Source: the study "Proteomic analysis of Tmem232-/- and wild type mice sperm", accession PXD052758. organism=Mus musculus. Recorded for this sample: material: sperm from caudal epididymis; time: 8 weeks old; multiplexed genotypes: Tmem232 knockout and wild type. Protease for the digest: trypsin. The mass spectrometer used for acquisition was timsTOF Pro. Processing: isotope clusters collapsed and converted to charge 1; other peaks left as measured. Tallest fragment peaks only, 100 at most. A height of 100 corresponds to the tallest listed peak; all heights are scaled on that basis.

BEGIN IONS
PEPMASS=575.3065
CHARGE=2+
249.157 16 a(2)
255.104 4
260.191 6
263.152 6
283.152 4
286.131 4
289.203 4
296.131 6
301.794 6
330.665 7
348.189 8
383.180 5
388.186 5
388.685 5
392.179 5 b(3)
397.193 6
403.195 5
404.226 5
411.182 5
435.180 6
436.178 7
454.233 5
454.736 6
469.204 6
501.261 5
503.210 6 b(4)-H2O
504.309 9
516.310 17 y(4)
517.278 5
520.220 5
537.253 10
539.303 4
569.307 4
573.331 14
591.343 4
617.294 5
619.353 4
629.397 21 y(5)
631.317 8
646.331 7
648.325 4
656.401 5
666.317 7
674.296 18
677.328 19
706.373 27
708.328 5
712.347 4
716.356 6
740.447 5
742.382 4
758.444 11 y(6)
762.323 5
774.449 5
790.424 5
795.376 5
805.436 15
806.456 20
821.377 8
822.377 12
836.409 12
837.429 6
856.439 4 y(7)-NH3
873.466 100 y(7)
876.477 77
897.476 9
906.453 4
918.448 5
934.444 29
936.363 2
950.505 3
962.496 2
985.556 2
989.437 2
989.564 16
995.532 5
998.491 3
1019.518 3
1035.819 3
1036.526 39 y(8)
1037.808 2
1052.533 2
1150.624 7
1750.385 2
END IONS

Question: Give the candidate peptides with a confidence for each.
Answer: IYDEIIDLR (0.99)

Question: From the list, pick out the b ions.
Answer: b3.

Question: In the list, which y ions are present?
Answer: y4, y5, y6, y7 and y8.